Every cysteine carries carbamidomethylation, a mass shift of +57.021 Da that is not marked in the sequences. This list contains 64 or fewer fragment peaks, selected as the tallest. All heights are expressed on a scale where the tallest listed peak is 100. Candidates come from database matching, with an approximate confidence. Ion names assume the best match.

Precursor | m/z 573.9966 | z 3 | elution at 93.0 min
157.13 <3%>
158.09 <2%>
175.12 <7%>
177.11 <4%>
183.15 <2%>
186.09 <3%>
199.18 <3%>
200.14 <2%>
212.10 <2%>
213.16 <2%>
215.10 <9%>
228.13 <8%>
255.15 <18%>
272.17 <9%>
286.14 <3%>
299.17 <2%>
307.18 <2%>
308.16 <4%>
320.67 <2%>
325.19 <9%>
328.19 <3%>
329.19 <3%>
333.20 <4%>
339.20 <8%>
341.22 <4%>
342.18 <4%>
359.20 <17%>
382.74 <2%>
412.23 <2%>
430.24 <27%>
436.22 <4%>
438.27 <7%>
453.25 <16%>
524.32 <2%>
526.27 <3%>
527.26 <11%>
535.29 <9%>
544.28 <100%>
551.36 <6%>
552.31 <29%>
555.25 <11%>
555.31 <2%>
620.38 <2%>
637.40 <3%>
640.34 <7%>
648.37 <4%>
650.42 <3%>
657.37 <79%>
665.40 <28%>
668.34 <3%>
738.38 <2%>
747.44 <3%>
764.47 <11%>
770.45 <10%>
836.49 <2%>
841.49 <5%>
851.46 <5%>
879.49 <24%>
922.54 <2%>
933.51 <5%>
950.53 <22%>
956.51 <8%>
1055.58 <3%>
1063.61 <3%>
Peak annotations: {"175.12": "y1+", "272.17": "y2+", "359.20": "y3+", "430.24": "y4+", "544.28": "y5+", "657.37": "y6+", "329.19": "y6++", "770.45": "y7+", "841.49": "y8+", "956.51": "y9+", "1055.58": "y10+", "212.10": "b2+", "325.19": "b3+", "453.25": "b4+", "552.31": "b5+", "665.40": "b6+", "764.47": "b7+", "879.49": "b8+", "950.53": "b9+", "1063.61": "b10+", "158.09": "y1-NH3+", "255.15": "y2-NH3+", "342.18": "y3-NH3+", "412.23": "y4-H2O+", "526.27": "y5-H2O+", "527.26": "y5-NH3+", "640.34": "y6-NH3+", "320.67": "y6-NH3++", "307.18": "b3-H2O+", "308.16": "b3-NH3+", "436.22": "b4-NH3+", "535.29": "b5-NH3+", "648.37": "b6-NH3+", "747.44": "b7-NH3+", "933.51": "b9-NH3+", "524.32": "a5+", "637.40": "a6+", "922.54": "a9+", "186.09": "int(NA)", "200.14": "int(QV-CO)", "213.16": "int(VL)", "215.10": "int(VD)", "228.13": "int(QV)", "286.14": "int(VDA)", "299.17": "int(INA)", "328.19": "int(LVD)", "339.20": "int(PIQ)", "341.22": "int(IQV)", "438.27": "int(PIQV)", "551.36": "int(PIQVL)", "650.42": "int(PIQVLV)"}
Best match: NPIQVLVDAIINASPR (high)
Mods: none
Intensity explained: 93%
Cleavages seen: 14 of 15
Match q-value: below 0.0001
Order not shown by the fragments: N1-P2

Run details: Sample organism: Entamoeba histolytica HM-1:IMSS. The proteins underwent trypsin digestion. Spectra were acquired on Orbitrap Fusion Lumos.